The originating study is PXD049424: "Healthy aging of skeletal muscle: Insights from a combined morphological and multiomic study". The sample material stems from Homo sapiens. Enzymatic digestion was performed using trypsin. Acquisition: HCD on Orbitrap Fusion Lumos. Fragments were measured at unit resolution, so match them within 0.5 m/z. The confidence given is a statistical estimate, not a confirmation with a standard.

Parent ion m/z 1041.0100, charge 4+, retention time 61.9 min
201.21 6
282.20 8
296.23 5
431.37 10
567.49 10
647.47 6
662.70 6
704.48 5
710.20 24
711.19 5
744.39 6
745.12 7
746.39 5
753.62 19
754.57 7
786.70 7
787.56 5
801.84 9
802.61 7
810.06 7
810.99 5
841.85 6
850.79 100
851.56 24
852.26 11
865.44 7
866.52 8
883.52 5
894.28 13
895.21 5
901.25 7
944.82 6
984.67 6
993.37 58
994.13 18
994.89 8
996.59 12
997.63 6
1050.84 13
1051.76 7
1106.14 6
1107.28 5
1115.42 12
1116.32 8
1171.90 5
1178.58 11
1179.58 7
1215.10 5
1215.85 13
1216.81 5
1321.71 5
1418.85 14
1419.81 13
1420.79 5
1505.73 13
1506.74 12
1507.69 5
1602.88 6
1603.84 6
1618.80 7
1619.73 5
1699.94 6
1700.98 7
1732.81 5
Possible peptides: unknown